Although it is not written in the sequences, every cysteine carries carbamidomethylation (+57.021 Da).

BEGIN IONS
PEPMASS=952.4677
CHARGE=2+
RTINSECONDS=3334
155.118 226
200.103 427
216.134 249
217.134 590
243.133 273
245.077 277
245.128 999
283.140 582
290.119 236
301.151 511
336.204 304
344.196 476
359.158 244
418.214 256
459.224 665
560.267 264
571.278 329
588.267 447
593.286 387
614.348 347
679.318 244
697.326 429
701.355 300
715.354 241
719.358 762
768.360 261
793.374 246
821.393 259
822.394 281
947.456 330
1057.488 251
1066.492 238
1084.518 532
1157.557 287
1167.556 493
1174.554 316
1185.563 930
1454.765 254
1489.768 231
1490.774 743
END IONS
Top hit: KSMAASGNLSHTPFVDEL (0.90)
Modified residues: none; Precursor error: +3.3 ppm; Protein match: Cytochrome b-c1 complex subunit 2, mitochondrial (LOC113932530, A0A6J2EFB9); Observed mass: 1902.921 Da
Fragment assignments: 216.134 = b2, 243.133 = y2-H2O, 290.119 = int(SMA), 344.196 = int(PFV), 418.214 = b4, 459.224 = int(PFVD), 588.267 = int(PFVDE), 593.286 = b12++, 701.355 = y6-H2O, 715.354 = b14++, 719.358 = y6, 822.394 = b16++, 947.456 = b10, 1084.518 = b11, 1167.556 = b12-H2O, 1185.563 = b12

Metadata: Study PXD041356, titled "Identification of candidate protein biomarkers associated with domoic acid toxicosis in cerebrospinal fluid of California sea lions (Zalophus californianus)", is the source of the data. Species sampled: Zalophus californianus. The sample: material: cerebrospinal fluid; setting: stranded animals in rehabilitation, collected post-mortem. The enzyme used for digestion was trypsin. The measurements were made on Orbitrap Fusion Lumos.